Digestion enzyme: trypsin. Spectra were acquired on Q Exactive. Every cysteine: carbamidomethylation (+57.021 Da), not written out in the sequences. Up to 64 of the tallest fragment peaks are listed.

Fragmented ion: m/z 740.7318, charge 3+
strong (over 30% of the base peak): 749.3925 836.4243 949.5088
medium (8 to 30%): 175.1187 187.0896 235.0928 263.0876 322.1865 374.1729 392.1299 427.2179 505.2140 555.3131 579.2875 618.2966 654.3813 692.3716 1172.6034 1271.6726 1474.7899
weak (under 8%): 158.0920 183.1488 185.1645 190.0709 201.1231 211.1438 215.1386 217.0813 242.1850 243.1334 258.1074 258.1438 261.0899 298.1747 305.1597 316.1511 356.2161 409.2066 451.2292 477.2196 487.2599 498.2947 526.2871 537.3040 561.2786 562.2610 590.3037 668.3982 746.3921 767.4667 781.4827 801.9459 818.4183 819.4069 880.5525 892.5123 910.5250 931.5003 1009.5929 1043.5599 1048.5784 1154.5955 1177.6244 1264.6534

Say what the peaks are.
y1 +R = 175.1187, y2 +F = 322.1865, y3 +E = 451.2292, y4 +Q = 579.2875, y5 +I = 692.3716, y6 +G = 749.3925, y7 +S = 836.4243, y8 +I = 949.5088, y9 +V = 1048.5784, y10 +E = 1177.6244, y11 +S = 1264.6534, y13 +PL = 1474.7899, y14(2+) +K = 801.9459, b2 +MM = 263.0876, b3 +E = 392.1299, b4 +L = 505.2140, b5 +L = 618.2966, b6 +K = 746.3921, b9 +PLS = 1043.5599, b10 +E = 1172.6034, b11 +V = 1271.6726, y1-NH3 = 158.0920, y2-NH3 = 305.1597, y4-H2O = 561.2786, y4-NH3 = 562.2610, y7-H2O = 818.4183, y8-H2O = 931.5003, b10-H2O = 1154.5955, a2 = 235.0928, a4 = 477.2196, a5 = 590.3037, internal PL-CO = 183.1488, internal LS = 201.1231, internal PL = 211.1438, internal EL-CO = 215.1386, internal SE = 217.0813, internal LK = 242.1850, internal EL = 243.1334, internal QE = 258.1074, internal ISG = 258.1438, internal ME = 261.0899, internal PLS = 298.1747, internal SEV = 316.1511, internal ELL = 356.2161, internal MEL = 374.1729, internal PLSE = 427.2179, internal MELL = 487.2599, internal PLSEV = 526.2871

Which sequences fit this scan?
MMELLKPLSEVISGIQEFR, 0.99

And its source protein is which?
CAP N-terminal domain-containing protein (DPMN_070863, A0A9D3Z251), residues 267 to 285.

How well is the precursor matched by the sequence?
With a calculated m/z of 740.7304, the error comes to +1.9 ppm.

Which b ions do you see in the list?
b2, b3, b4, b5, b6, b9, b10 and b11.